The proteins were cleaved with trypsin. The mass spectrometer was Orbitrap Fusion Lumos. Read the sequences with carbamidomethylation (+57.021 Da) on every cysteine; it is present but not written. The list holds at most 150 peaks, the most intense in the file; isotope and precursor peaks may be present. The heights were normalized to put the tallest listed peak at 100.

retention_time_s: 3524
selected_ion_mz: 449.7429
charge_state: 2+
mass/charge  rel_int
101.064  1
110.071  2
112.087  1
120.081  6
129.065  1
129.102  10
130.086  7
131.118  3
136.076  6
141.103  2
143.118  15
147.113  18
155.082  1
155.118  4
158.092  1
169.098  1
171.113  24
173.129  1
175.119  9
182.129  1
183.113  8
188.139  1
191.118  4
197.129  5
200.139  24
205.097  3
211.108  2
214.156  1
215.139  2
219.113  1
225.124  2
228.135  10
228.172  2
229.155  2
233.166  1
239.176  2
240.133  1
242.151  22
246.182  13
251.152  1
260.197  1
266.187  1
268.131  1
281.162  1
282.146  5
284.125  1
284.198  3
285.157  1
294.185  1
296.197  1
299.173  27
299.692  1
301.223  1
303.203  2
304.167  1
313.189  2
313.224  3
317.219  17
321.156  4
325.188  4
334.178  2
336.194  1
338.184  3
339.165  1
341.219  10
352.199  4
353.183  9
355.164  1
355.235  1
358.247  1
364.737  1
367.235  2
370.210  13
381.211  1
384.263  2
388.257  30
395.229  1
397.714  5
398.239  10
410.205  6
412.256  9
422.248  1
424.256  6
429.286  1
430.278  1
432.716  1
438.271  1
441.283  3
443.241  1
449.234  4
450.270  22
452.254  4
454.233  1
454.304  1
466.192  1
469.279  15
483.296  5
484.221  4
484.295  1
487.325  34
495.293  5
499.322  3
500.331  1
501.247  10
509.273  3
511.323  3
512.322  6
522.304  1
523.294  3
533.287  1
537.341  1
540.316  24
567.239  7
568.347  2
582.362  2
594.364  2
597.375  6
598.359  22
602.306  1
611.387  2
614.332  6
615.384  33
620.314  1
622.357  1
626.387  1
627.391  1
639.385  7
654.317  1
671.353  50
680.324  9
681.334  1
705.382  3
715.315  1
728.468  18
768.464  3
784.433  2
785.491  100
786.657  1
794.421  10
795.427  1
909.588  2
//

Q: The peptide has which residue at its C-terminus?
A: R, that is, arginine.

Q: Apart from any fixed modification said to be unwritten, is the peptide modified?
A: No, none.

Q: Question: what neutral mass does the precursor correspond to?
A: The calculation (m/z − 1.00728) × 2 returns 897.471 Da.

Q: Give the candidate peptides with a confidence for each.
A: NLGIYYR
Conf.: 99%

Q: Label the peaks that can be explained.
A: 175.12 y1, 338.18 y2, 501.25 y3, 614.33 y4, 671.35 y5, 784.43 y6, 228.14 b2, 285.16 b3, 398.24 b4, 158.09 y1-NH3, 321.16 y2-NH3, 484.22 y3-NH3, 211.11 b2-NH3, 268.13 b3-NH3, 381.21 b4-NH3, 200.14 a2, 112.09 Imm-R-NH3, 136.08 Imm-Y
Probable co-eluting peptide: IGLQVAAVK (2+), giving 147.11 y1, 171.11 b2, 246.18 y2, 284.20 b3, 317.22 y3, 388.26 y4, 412.26 b4, 487.33 y5, 511.32 b5, 582.36 b6, 615.38 y6, 728.47 y7, 785.49 y8